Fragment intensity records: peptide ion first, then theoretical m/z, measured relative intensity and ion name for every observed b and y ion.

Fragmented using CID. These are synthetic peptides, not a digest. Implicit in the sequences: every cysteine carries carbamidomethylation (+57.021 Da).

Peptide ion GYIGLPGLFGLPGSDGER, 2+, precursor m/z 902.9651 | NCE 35
304.162  1 (y2)
334.176  1 (b3)
361.183  4 (y3)
391.198  8 (b4)
444.215  1 (y9^2)
476.210  16 (y4)
504.282  18 (b5)
517.749  1 (y10^2)
563.242  1 (y5)
574.291  1 (y11^2)
601.334  2 (b6)
620.263  1 (y6)
658.356  2 (b7)
707.870  6 (y14^2)
717.316  74 (y7)
771.440  12 (b8)
830.400  6 (y8)
874.454  1 (y17^2)
887.422  23 (y9)
918.508  8 (b9)
975.530  5 (b10)
1034.490  23 (y10)
1088.614  38 (b11)
1147.574  3 (y11)
1185.667  1 (b12)
1204.596  4 (y12)
1242.688  1 (b13)
1301.648  100 (y13)
1329.720  1 (b14)
1414.733  1 (y14)
1444.747  2 (b15)
1471.754  4 (y15)
1501.769  1 (b16)
1584.838  1 (y16)
1630.811  1 (b17)

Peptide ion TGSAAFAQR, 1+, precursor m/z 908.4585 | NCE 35
303.178  27 (y2)
374.215  56 (y3)
388.183  39 (b5)
521.283  83 (y4)
535.251  46 (b6)
592.320  62 (y5)
606.288  66 (b7)
663.357  100 (y6)
734.347  49 (b8)
750.389  69 (y7)
807.411  50 (y8)

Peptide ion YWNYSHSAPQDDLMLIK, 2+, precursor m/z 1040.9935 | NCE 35
350.150  7 (b2)
373.281  5 (y3)
464.193  7 (b3)
488.263  1 (y8^2)
504.321  7 (y4)
505.212  1 (b8^2)
553.738  1 (b9^2)
572.308  1 (y10^2)
615.824  1 (y11^2)
617.405  19 (y5)
617.767  19 (b10^2)
627.256  5 (b4)
675.281  2 (b11^2)
684.353  4 (y12^2)
714.288  5 (b5)
727.869  7 (y13^2)
732.432  32 (y6)
732.794  32 (b12^2)
789.336  12 (b13^2)
847.459  10 (y7)
851.347  21 (b6)
866.422  27 (y15^2)
938.379  30 (b7)
959.462  14 (y16^2)
975.518  3 (y8)
1009.416  70 (b8)
1072.571  100 (y9)
1106.469  2 (b9)
1143.608  46 (y10)
1230.640  51 (y11)
1234.528  6 (b10)
1349.555  27 (b11)
1367.699  34 (y12)
1454.731  28 (y13)
1464.582  23 (b12)
1577.666  11 (b13)
1617.794  7 (y14)
1708.706  13 (b14)
1731.837  2 (y15)
1821.790  13 (b15)
1917.916  1 (y16)
1934.874  5 (b16)

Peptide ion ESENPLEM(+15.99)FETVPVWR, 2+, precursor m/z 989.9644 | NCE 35
346.124  1 (b3)
361.198  2 (y2)
460.167  1 (b4)
460.267  1 (y3)
517.277  1 (y8^2)
557.220  100 (b5)
557.319  100 (y4)
655.316  1 (y10^2)
656.388  7 (y5)
670.304  1 (b6)
711.858  1 (y11^2)
757.436  7 (y6)
760.384  10 (y12^2)
799.347  2 (b7)
817.406  3 (y13^2)
881.927  1 (y14^2)
886.478  5 (y7)
925.443  1 (y15^2)
946.382  3 (b8)
1033.547  5 (y8)
1093.451  2 (b9)
1180.582  6 (y9)
1222.493  3 (b10)
1309.625  4 (y10)
1323.541  3 (b11)
1422.609  30 (b12)
1422.709  30 (y11)
1519.662  4 (b13)
1519.761  4 (y12)
1618.730  2 (b14)
1633.804  1 (y13)
1804.810  1 (b15)

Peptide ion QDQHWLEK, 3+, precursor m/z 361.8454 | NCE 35
147.113  32 (y1)
195.123  2 (y3^2)
244.093  25 (b2)
255.109  12 (b4^2)
276.155  34 (y2)
288.163  41 (y4^2)
348.148  8 (b5^2)
372.151  1 (b3)
389.239  55 (y3)
420.722  100 (y6^2)
469.212  80 (b7^2)
478.235  38 (y7^2)
509.210  7 (b4)
575.319  60 (y4)
695.290  1 (b5)
712.378  2 (y5)
808.374  1 (b6)
937.416  1 (b7)

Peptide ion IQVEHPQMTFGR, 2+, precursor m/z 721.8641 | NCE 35
232.140  1 (y2)
242.150  7 (b2)
341.218  8 (b3)
370.181  1 (y6^2)
379.209  1 (y3)
416.719  9 (b7^2)
470.261  12 (b4)
480.257  2 (y4)
482.239  1 (b8^2)
487.237  26 (y8^2)
532.763  4 (b9^2)
601.293  100 (y10^2)
607.320  4 (b5)
611.297  2 (y5)
634.808  5 (b11^2)
665.322  3 (y11^2)
704.373  41 (b6)
739.356  1 (y6)
832.431  3 (b7)
836.408  1 (y7)
963.472  1 (b8)
973.467  19 (y8)
1064.519  1 (b9)
1102.510  1 (y9)
1201.578  4 (y10)
1211.588  1 (b10)
1268.609  3 (b11)

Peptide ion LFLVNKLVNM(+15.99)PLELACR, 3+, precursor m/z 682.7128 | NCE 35
261.160  12 (b2)
335.150  2 (y2)
358.229  1 (b6^2)
374.244  8 (b3)
381.202  1 (y6^2)
406.187  8 (y3)
414.771  1 (b7^2)
429.729  9 (y7^2)
464.305  1 (b8^2)
473.312  4 (b4)
503.246  6 (y8^2)
519.271  10 (y4)
521.326  3 (b9^2)
560.268  8 (y9^2)
587.355  3 (b5)
594.844  18 (b10^2)
609.802  3 (y10^2)
643.370  2 (b11^2)
648.313  18 (y5)
666.344  4 (y11^2)
699.913  2 (b12^2)
715.450  2 (b6)
730.392  5 (y12^2)
761.397  2 (y6)
764.434  8 (b13^2)
787.413  36 (y13^2)
820.976  4 (b14^2)
828.534  6 (b7)
836.947  45 (y14^2)
856.494  2 (b15^2)
858.450  32 (y7)
893.489  100 (y15^2)
927.603  10 (b8)
936.510  1 (b16^2)
967.024  5 (y16^2)
1005.486  1 (y8)
1041.646  3 (b9)
1119.529  1 (y9)
1188.681  6 (b10)
1218.597  1 (y10)
1285.734  1 (b11)
1331.681  1 (y11)
1398.818  1 (b12)
1527.860  1 (b13)

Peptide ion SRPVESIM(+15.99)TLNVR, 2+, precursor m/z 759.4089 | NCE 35
244.140  37 (b2)
274.187  11 (y2)
341.193  19 (b3)
375.202  21 (y6^2)
385.214  78 (b7^2)
388.230  14 (y3)
440.262  13 (b4)
501.314  27 (y4)
509.255  18 (b9^2)
569.304  74 (b5)
589.316  6 (y10^2)
602.362  60 (y5)
622.819  22 (b11^2)
637.842  38 (y11^2)
656.336  32 (b6)
672.353  37 (b12^2)
769.420  10 (b7)
862.482  5 (y7)
916.456  16 (b8)
949.514  79 (y8)
1017.503  3 (b9)
1078.556  20 (y9)
1130.587  16 (b10)
1177.625  10 (y10)
1244.630  6 (b11)
1274.677  100 (y11)
1343.699  40 (b12)
1430.778  2 (y12)

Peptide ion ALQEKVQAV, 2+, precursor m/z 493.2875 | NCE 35
185.128  10 (b2)
189.123  15 (y2)
272.676  1 (y5^2)
313.187  9 (b3)
317.182  5 (y3)
335.200  1 (b6^2)
337.198  1 (y6^2)
399.229  6 (b7^2)
401.227  100 (y7^2)
416.250  5 (y4)
434.748  63 (b8^2)
442.230  10 (b4)
457.769  5 (y8^2)
544.345  10 (y5)
570.325  6 (b5)
669.393  13 (b6)
673.388  34 (y6)
797.452  38 (b7)
801.446  27 (y7)
868.489  12 (b8)
914.531  1 (y8)

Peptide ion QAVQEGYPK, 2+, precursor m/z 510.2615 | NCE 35
147.113  2 (y1)
200.103  9 (b2)
244.166  100 (y2)
297.150  1 (y5^2)
299.171  21 (b3)
361.179  30 (y6^2)
407.229  23 (y3)
410.714  64 (y7^2)
427.230  7 (b4)
446.232  1 (y8^2)
464.250  67 (y4)
556.273  3 (b5)
593.293  73 (y5)
613.294  3 (b6)
721.352  61 (y6)
776.357  18 (b7)
820.420  28 (y7)
873.410  2 (b8)
891.457  3 (y8)

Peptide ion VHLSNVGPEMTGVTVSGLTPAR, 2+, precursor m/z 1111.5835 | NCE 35
343.209  3 (y3)
350.219  5 (b3)
437.251  2 (b4)
444.257  5 (y4)
529.304  1 (y11^2)
551.294  7 (b5)
557.341  1 (y5)
614.362  5 (y6)
645.348  1 (y13^2)
650.362  30 (b6)
661.332  1 (b13^2)
701.394  18 (y7)
707.383  12 (b7)
711.856  1 (b14^2)
758.395  1 (y15^2)
761.390  1 (b15^2)
800.462  6 (y8)
804.436  1 (b8)
833.417  1 (b17^2)
836.440  2 (y17^2)
893.462  1 (y18^2)
901.510  22 (y9)
933.479  6 (b9)
936.978  1 (y19^2)
940.483  2 (b19^2)
989.009  1 (b20^2)
1000.579  3 (y10)
1024.528  1 (b21^2)
1057.600  17 (y11)
1064.519  8 (b10)
1158.648  16 (y12)
1165.567  6 (b11)
1222.589  2 (b12)
1289.688  12 (y13)
1321.657  13 (b13)
1418.731  1 (y14)
1422.705  3 (b14)
1515.784  38 (y15)
1521.773  9 (b15)
1572.805  100 (y16)
1608.805  3 (b16)
1665.827  1 (b17)
1671.873  15 (y17)
1778.911  6 (b18)
1785.916  9 (y18)
1872.948  15 (y19)
1879.958  7 (b19)
1977.011  1 (b20)
1986.032  7 (y20)